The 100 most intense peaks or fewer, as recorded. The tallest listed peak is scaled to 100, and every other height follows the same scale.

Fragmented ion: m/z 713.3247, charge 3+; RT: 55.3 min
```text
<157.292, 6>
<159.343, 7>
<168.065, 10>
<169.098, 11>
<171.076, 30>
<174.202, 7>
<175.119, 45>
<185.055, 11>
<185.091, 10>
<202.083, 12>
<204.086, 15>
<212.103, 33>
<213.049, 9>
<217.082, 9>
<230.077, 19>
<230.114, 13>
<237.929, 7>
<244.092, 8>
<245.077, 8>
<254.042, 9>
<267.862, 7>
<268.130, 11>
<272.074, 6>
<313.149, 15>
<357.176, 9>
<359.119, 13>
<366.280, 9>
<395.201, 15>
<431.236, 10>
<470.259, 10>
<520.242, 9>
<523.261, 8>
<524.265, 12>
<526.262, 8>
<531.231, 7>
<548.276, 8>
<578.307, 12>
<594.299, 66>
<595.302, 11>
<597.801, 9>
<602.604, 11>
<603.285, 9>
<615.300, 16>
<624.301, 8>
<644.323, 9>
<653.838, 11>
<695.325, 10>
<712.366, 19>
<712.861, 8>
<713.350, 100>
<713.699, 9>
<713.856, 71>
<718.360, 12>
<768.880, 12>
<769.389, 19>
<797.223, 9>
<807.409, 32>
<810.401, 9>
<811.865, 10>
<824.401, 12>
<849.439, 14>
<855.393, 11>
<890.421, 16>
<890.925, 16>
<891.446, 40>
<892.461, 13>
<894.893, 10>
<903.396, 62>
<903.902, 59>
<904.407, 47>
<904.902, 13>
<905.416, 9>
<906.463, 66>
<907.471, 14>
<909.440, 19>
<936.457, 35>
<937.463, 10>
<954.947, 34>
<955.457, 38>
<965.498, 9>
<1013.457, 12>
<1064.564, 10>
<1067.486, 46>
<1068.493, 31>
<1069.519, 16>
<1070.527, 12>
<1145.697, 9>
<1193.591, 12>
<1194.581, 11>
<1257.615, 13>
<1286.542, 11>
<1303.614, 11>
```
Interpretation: NDEDQTEIEKENVAQGYR, probability 0.99
PTMs: none
Elemental formula: C87H136N26O37
Theoretical neutral mass: 2136.9560 Da
Protein: Ku domain-containing protein (NEMVEDRAFT_v1g245417, A7SI21)
Taxon: Nematostella vectensis
Precursor neutral mass: 2136.952 Da
Stretches of unproven order: N1-D2, D4-Q5, E9-K10, N12-V13, G16-Y17
Matched peaks:
- 594.299: y(5)
- 175.119: y(1)
- 955.457: y(16) 2+ iso1
- 936.457: y(8)
- 954.947: y(16) 2+
- 807.409: y(7)
- 769.389: y(13) 2+ iso1
- 230.077: b(2)
- 890.925: y(15) 2+ iso1
- 890.421: y(15) 2+
- 395.201: y(3)
- 359.119: b(3)
- 768.880: y(13) 2+
- 718.360: y(12) 2+
- 524.265: y(9)-NH3 2+
- 202.083: a(2)
- 1193.591: y(10)
- 824.401: y(14)-NH3 2+
- 595.302: y(5) iso1
- 653.838: y(11) 2+
- 937.463: y(8) iso1
- 213.049: b(2)-NH3
- 523.261: y(4)
Probable second peptide in the scan: APSTYGGGLSVSSSR (2+, m/z 713.35): b(2) 169.098, b(4) 357.176, b(5) 520.242, y(9) 849.439, y(10) 906.463, y(11) 1069.519

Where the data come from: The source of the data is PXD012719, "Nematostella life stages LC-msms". Organism of origin: Nematostella vectensis. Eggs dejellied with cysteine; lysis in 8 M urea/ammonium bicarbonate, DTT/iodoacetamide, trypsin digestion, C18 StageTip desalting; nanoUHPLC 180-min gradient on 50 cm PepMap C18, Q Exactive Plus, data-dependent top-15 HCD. Proteolysis was carried out with trypsin. Peptides were fragmented with HCD.